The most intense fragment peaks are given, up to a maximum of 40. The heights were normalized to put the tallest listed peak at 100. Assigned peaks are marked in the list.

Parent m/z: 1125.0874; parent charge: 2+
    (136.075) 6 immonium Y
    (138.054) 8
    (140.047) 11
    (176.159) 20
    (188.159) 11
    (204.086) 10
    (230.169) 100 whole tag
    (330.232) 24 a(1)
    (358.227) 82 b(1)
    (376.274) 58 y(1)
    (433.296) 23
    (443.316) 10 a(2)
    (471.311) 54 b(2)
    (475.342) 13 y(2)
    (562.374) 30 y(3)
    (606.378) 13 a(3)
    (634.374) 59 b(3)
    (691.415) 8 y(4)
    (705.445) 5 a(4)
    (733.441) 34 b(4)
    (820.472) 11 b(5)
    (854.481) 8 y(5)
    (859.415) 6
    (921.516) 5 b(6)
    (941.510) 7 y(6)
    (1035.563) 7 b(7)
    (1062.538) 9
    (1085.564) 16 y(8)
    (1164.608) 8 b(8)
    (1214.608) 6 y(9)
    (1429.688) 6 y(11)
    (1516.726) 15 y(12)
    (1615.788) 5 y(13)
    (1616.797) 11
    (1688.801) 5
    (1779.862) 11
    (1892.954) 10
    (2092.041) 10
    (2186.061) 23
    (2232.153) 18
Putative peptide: (tmt)-QLYVSTNEGSSYESVK(tmt), 0.99
Molecular formula: C93[13C]8H159N21[15N]2O34
Calculated mass: 2248.1629 Da
Precursor error: -1.2 ppm
Share of listed intensity explained: 76%
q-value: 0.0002
From protein: PKD domain-containing protein (NEMVEDRAFT_v1g245806, A7SK47)
Position in protein: 182-197
Observed mass: 2248.160 Da
Order not fixed by the main ion series: G9-S10

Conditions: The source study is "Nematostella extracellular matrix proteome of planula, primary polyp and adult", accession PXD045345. The analysed material came from Nematostella vectensis. The sample: material: decellularized mesoglea (extracellular matrix). Digestion protease: trypsin. Recorded on Q Exactive.